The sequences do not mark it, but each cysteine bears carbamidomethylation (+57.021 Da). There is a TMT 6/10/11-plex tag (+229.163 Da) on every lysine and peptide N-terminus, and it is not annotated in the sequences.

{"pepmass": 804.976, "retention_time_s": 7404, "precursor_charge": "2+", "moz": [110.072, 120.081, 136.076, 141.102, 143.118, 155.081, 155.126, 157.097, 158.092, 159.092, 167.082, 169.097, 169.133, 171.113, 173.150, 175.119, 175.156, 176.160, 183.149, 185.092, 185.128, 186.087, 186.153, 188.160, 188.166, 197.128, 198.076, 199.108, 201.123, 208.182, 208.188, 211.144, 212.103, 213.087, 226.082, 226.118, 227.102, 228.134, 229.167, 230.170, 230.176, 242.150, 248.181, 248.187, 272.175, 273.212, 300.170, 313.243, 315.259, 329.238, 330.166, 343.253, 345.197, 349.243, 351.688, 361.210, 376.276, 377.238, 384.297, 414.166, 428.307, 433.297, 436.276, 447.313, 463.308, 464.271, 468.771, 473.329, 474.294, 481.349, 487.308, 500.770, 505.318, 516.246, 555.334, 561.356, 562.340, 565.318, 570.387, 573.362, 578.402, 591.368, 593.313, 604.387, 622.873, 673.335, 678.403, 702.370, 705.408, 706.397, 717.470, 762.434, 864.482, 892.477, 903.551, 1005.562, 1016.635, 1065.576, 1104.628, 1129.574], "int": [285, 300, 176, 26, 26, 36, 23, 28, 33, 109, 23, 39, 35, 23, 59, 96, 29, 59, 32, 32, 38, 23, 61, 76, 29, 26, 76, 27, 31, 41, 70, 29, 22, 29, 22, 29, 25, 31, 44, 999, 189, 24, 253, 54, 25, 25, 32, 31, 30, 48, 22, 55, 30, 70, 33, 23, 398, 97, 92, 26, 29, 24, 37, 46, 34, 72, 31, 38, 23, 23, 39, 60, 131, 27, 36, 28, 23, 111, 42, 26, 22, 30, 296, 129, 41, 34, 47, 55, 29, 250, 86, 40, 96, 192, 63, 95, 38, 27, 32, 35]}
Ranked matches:
- FSELWIVEK	99%
Modifications: only the fixed ones; Chemical formula: C72[13C]8H123N13[15N]2O19; Monoisotopic mass: 1607.9329 Da; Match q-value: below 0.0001; Taxon: Homo sapiens; Residues the ladder does not order: none
Explained peaks:
- 120.081: imm. F
- 159.092: imm. W
- 230.170: tag ion
- 330.166: SEL internal
- 349.243: a1
- 376.276: y1
- 377.238: b1
- 436.276: a2
- 464.271: b2
- 487.308: y2-H2O
- 505.318: y2
- 516.246: SELW internal
- 565.318: a3
- 593.313: b3
- 604.387: y3
- 678.403: a4
- 706.397: b4
- 717.470: y4
- 864.482: a5
- 892.477: b5
- 903.551: y5
- 1005.562: b6
- 1016.635: y6
- 1104.628: b7
Probable second peptide in the scan: LPDM[Oxidation]LNAEIVLGNVQNAK/3 at m/z 805.12, with y2 447.313, b3 555.334, y3 561.356, b4 702.370, b8 1129.574

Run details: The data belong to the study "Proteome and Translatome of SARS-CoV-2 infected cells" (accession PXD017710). The sample analysed here came from Homo sapiens. The enzyme used for digestion was trypsin. Instrument = Q Exactive HF; fragmentation = HCD.